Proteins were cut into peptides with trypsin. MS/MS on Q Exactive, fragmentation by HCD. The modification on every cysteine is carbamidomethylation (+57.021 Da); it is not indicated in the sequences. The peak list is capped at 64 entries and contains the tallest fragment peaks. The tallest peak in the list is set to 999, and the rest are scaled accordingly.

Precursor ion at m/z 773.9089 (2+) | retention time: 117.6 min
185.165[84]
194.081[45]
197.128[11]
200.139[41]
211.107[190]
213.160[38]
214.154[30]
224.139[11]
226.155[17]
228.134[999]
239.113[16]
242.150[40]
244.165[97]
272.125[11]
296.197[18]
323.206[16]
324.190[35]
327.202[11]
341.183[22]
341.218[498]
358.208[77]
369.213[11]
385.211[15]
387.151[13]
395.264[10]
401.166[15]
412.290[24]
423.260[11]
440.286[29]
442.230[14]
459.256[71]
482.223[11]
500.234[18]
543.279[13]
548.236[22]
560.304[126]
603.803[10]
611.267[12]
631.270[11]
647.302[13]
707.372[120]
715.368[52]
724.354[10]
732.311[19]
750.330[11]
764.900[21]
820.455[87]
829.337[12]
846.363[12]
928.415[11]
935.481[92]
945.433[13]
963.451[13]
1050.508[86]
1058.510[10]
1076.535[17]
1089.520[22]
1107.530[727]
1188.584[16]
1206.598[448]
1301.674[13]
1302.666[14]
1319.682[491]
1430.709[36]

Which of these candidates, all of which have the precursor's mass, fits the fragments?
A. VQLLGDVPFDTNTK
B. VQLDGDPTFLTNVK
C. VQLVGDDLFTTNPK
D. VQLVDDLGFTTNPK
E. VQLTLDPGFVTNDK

VQLVGDDLFTTNPK, option C. A count of matched b and y ions gives 5 for A, 5 for B, 15 for C, 12 for D and 5 for E.

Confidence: 0.99
What each peak is: y2 (244.165), y3 (358.208), y4 (459.256), y5 (560.304), y6 (707.372), y7 (820.455), y8 (935.481), y9 (1050.508), y10 (1107.530), y11 (1206.598), y11 2+ (603.803), y12 (1319.682), b2 (228.134), b3 (341.218), b4 (440.286), y2-H2O (226.155), y3-NH3 (341.183), y4-NH3 (442.230), y5-NH3 (543.279), y10-H2O (1089.520), y11-H2O (1188.584), y12-H2O (1301.674), y12-NH3 (1302.666), y13-NH3 (1430.709), y13-H2O 2+ (715.368), b2-NH3 (211.107), b3-H2O (323.206), b3-NH3 (324.190), b4-NH3 (423.260), a2 (200.139), a4 (412.290), parent-H2O 2+ (764.900), internal LV-CO (185.165), internal LV (213.160), internal QL-CO (214.154), internal QL (242.150), internal VGD (272.125), internal VGDD (387.151), internal GDDL (401.166)